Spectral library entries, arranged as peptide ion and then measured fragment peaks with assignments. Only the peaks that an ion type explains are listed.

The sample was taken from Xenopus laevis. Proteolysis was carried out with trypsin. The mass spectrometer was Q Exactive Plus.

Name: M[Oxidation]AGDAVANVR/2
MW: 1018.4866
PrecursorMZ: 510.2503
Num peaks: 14
72.081 7 immonium V
155.082 7 b2-CH4SO
175.118 19 y1
191.084 100 a2
219.080 41 b2
327.129 8 b4-CH4SO
371.198 6 y3-NH3
459.267 52 y4
478.250 6 p-CH4SO^2
558.332 34 y5
629.374 52 y6
744.394 20 y7
801.421 83 y8
872.448 20 y9
Probability: 99%

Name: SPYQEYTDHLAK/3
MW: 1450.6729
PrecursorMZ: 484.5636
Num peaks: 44
101.071 3 immonium Q
102.055 6 immonium E
110.072 22 immonium H
129.102 22 y1-H2O
130.086 15 y1-NH3
136.076 100 immonium Y
147.113 18 y1
157.097 37 a2
185.092 18 b2
200.139 2 y2-H2O
218.149 11 y2
233.129 18 int(PY-CO)
234.650 6 y4^2
240.097 2 int(QE-H2O)
251.150 7 int(HL)
253.093 4 int(DH)
258.108 4 int(QE)
261.122 6 int(PY)
265.118 3 int(YT)
292.129 11 int(YQ)
292.161 2 y5^2
330.144 5 b3-H2O
331.234 8 y3
342.685 3 y6^2
348.157 3 b3
354.140 6 int(TDH)
366.177 4 int(DHL)
389.183 5 int(PYQ)
421.171 5 int(YQE)
424.219 3 y7^2
455.553 7 y11^3
467.223 4 int(TDHL)
468.292 11 y4
476.210 3 b4
479.729 3 y8-H2O^2
543.765 7 y9-H2O^2
544.258 13 y9-NH3^2
583.321 9 y5
605.255 5 b5
684.367 16 y6
847.425 8 y7
958.449 4 y8-H2O
976.469 9 y8
1087.496 4 y9-NH3
Probability: 99%

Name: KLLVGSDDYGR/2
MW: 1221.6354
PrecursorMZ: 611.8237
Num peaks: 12
86.097 43 immonium L/I
101.108 12 a1
175.119 19 y1
225.158 16 b2-NH3
242.185 13 b2
337.257 12 b3-H2O
355.268 35 b3
395.202 64 y3
769.304 100 y7
868.371 87 y8
981.462 88 y9
1094.541 44 y10
Probability: 99%

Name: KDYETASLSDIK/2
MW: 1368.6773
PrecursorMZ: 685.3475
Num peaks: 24
101.108 12 a1
129.102 100 y1-H2O
130.086 22 y1-NH3
147.113 51 y1
201.124 5 int(SL)
226.120 28 b2-H2O
227.104 5 b2-NH3
244.129 25 b2
260.197 78 y2
375.225 5 y3
403.185 5 int(SLSD)
462.253 7 y4
536.235 6 b4
575.341 6 y5
662.372 7 y6
676.834 5 p-NH3^2
708.318 7 b6
733.404 9 y7
795.344 7 b7
834.449 26 y8
963.495 15 y9
1110.495 39 b10
1126.545 20 y10
1241.573 21 y11
Probability: 99%

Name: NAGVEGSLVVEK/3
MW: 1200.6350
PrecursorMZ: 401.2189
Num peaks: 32
84.045 9 immonium E-H2O
84.081 11 immonium K-NH3
86.097 100 immonium L/I
87.056 8 a1
102.055 17 immonium E
129.102 27 y1-H2O
130.086 11 y1-NH3
147.113 24 y1
157.097 5 int(GV)
158.092 18 a2
171.149 8 int(VV-CO)
173.128 6 int(SL-CO)
185.165 7 int(LV-CO)
186.087 19 b2
199.144 6 int(VV)
201.123 8 int(SL)
213.159 4 int(LV)
229.118 6 int(VE)
237.650 2 y4^2
243.108 17 b3
258.145 22 y2-H2O
276.155 22 y2
286.140 4 int(GVE)
314.180 5 a4
342.175 9 b4
375.223 37 y3
471.220 2 b5
474.292 28 y4
587.373 6 y5
597.259 4 b7-H2O
731.428 4 y7
842.456 2 y8-H2O
Probability: 99%